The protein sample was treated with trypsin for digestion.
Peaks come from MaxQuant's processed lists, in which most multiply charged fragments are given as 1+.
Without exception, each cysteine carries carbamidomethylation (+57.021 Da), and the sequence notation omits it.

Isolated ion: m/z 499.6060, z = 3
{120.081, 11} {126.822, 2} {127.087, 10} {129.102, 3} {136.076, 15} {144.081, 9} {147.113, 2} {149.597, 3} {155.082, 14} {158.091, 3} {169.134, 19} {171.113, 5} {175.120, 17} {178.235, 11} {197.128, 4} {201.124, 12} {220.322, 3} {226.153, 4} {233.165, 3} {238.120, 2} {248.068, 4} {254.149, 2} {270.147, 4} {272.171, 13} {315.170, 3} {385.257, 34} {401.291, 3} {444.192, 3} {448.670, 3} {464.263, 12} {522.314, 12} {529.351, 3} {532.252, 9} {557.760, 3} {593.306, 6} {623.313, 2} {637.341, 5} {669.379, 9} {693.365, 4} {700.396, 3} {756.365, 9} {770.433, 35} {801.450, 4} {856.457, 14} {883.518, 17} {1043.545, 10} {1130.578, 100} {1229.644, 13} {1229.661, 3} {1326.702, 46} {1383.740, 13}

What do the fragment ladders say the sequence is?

Since the precursor at m/z 499.6060 has charge 3+, its neutral mass is 1495.796 Da.

Here is the y series, read from the C-terminus and starting from water plus a proton (19.018):
y1 175.120: +156.102 = R
y3 385.257: +210.137 = possibly L/I + P
y4 522.314: +137.057 = H
y5 669.379: +147.065 = F
y6 770.433: +101.054 = T
y7 883.518: +113.085 = L/I
y8 1043.545: +160.027 = C(+57.02)
y9 1130.578: +87.033 = S
y10 1229.644: +99.066 = V
y11 1326.702: +97.058 = P
y12 1383.740: +57.038 = G
What is left from the last y ion to MH+: 113.06 = L/I

These steps get as far as LGPVSCLTFH(210.137 Da)R, leaving the gaps open. L stands for leucine or isoleucine, which have the same mass.

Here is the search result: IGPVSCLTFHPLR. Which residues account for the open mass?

PL weighs 210.137, for the gap of 210.137.
The peptide's calculated mass is 1495.797 Da.

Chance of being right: 0.99
Peak annotations: y1 +R at 175.120, y3 +PL at 385.257, y4 +H at 522.314, y5 +F at 669.379, y6 +T at 770.433, y7 +L at 883.518, y8 +C at 1043.545, y9 +S at 1130.578, y10 +V at 1229.644, y11 +P at 1326.702, y12 +G at 1383.740, b2 +IG at 171.113, y1-NH3 at 158.091, internal GP-CO at 127.087, internal GP at 155.082, internal PV-CO at 169.134, internal PV at 197.128, internal SC at 248.068, internal GPV at 254.149, internal PVSC at 444.192, imm(F) at 120.081